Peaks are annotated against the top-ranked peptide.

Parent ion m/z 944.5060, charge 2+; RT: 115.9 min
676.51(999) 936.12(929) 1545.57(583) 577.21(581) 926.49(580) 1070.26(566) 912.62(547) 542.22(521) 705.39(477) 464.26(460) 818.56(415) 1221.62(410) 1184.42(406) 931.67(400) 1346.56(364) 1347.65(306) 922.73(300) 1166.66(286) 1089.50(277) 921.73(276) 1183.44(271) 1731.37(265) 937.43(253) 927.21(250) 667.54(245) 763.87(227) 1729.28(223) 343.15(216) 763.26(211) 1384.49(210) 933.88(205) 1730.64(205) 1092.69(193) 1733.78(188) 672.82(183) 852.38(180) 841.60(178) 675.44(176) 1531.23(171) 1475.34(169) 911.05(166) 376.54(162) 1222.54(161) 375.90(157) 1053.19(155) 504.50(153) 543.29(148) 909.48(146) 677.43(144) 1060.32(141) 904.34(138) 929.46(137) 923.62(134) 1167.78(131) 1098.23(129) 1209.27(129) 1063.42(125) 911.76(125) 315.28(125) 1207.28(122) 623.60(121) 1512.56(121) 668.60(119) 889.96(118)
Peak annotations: {"315.28": "a1", "343.15": "b1", "542.22": "b3", "543.29": "b3 iso1", "667.54": "y3", "668.60": "y3 iso1", "705.39": "b4", "818.56": "b5", "1070.26": "y6", "1092.69": "b7", "1183.44": "y7", "1221.62": "b8", "1222.54": "b8 iso1", "1346.56": "y8", "1347.65": "y8 iso1", "1384.49": "b9", "1512.56": "b10", "1545.57": "y10"}
Shortlist:
* (tmt)-LAQYLC(cam)NEYQK(tmt) (99%)
Mods: a TMT 6/10/11-plex tag on the N-terminus, carbamidomethylation on C6 and a TMT 6/10/11-plex tag on K11
Elemental formula: C79[13C]8H136N18[15N]2O24S
Monoisotopic mass: 1886.9966 Da
Error: +0.4 ppm
Matched intensity: 32%
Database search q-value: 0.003
Precursor neutral mass: 1886.997 Da
Cleavage: one end was not made by the enzyme
Residues whose order the peaks leave open: A2-Q3, C6-N7

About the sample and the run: Organisms in this study: Homo sapiens and Mus musculus. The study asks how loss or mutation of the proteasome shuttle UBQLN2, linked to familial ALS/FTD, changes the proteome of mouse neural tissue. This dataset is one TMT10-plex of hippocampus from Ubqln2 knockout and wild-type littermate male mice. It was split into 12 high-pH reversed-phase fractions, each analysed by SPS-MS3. Conditions of this sample: material: hippocampus; tmt channels: Ubqln2 knockout and wild type littermates mixed; method: TMT10-plex SPS-MS3, Orbitrap Fusion; fraction: 3. The protease used was trypsin. Peptide fragmentation: CID. MS2 resolution: low (0.5 m/z tolerance).